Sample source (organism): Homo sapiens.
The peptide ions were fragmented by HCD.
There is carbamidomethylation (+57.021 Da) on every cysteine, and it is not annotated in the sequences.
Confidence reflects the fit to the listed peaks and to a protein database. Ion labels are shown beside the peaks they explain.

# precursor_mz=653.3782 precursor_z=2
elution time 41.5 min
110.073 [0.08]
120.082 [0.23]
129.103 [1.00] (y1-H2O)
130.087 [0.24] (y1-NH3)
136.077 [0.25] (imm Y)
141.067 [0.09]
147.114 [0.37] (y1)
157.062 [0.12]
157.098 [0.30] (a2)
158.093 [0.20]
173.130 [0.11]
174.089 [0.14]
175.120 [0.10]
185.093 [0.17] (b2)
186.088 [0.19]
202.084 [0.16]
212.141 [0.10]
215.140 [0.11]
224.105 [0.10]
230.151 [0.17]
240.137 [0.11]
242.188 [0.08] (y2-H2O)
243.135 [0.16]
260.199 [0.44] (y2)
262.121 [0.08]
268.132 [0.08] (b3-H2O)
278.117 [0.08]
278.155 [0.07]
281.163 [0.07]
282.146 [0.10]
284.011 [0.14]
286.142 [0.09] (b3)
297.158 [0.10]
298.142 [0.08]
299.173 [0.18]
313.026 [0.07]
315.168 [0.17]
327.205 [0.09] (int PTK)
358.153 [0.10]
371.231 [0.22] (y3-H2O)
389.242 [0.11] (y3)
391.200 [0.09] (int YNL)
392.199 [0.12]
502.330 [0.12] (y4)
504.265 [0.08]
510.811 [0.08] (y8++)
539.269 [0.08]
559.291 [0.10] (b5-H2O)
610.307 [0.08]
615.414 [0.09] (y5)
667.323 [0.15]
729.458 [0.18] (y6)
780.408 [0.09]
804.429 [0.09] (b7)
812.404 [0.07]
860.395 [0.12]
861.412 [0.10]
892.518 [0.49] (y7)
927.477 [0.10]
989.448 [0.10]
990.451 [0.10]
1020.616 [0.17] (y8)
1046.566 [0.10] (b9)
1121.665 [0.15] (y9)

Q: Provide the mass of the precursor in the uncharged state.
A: By the relation M = (m/z − 1.00728) × 2, M is 1304.742 Da.

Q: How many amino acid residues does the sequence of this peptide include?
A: Number of residues: 11.

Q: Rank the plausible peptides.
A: SPTKYNLLELK, 0.99

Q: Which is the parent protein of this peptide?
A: Colipase-like protein 1 (CLPSL1, A2RUU4), residues 26 to 36.

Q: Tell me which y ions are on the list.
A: y1, y2, y3, y4, y5, y6, y7, y8 and y9.